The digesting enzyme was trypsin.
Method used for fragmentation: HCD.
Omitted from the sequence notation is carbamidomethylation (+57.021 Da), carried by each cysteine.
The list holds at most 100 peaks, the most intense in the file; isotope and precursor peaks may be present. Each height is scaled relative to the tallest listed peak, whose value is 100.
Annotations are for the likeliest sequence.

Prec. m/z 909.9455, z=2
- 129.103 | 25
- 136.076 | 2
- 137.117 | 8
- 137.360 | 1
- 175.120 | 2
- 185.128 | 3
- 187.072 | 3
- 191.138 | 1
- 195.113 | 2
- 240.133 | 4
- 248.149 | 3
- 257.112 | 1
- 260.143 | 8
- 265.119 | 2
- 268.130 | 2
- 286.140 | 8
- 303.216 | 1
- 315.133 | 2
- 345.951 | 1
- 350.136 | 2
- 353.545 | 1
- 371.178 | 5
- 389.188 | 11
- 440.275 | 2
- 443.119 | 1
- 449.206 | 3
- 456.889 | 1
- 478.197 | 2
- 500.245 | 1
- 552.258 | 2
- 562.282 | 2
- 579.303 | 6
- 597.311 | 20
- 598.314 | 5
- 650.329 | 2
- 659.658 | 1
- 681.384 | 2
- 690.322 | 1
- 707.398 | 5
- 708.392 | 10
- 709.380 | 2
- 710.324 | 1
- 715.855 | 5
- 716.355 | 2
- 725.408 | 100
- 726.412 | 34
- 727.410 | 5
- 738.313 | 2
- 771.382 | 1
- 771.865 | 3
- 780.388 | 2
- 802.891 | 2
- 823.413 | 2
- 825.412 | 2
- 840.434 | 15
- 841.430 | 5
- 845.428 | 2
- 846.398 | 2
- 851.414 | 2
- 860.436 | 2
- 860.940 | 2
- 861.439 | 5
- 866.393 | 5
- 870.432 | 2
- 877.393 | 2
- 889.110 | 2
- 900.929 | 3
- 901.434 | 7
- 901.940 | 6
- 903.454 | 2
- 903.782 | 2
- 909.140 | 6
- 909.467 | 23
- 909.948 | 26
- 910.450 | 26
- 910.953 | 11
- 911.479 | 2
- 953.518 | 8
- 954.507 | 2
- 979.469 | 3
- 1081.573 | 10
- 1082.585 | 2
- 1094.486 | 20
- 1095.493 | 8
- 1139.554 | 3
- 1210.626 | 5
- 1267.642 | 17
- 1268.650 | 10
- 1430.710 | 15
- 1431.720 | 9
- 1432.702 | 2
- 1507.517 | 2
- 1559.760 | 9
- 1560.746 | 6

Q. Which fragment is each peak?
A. y2 at 303.216 | y3 at 440.275 | y6 at 725.408 | y7 at 840.434 | y8 at 953.518 | y9 at 1081.573 | y10 at 1210.626 | y11 at 1267.642 | y12 at 1430.710 | y12²⁺ at 715.855 | y13 at 1559.760 | y13²⁺ at 780.388 | b2 at 260.143 | b3 at 389.188 | b4 at 552.258 | b6 at 738.313 | b8 at 979.469 | b9 at 1094.486 | b12²⁺ at 690.322 | y1-H2O at 129.103 | y6-H2O at 707.398 | y6-NH3 at 708.392 | y7-NH3 at 823.413 | y10-NH3²⁺ at 597.311 | y13-H2O²⁺ at 771.382 | y13-NH3²⁺ at 771.865 | b3-H2O at 371.178 | a6 at 710.324 | precursor-H2O²⁺ at 900.929 | precursor-NH3²⁺ at 901.434 | precursor²⁺ at 909.948 | internal-GE at 187.072 | internal-PST-H2O at 268.130 | internal-PST at 286.140 | internal-GEQ at 315.133 | internal-EYG at 350.136 | internal-YGEQ at 478.197 | internal-PSTHR at 579.303 | immonium Y at 136.076 | y12²⁺ M+1 at 716.355 | y6 M+1 at 726.412 | y6 M+2 at 727.410 | y7 M+1 at 841.430 | precursor-NH3²⁺ M+1 at 901.940 | precursor²⁺ M+1 at 910.450 | precursor²⁺ M+2 at 910.953 | y9 M+1 at 1082.585 | b9 M+1 at 1095.493 | y11 M+1 at 1268.650 | y12 M+1 at 1431.720

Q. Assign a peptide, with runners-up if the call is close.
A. {"MKEYGEQIDPSTHRK": "high"}

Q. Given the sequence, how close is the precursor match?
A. Since the calculated m/z is 909.9438, the error works out to +1.9 ppm.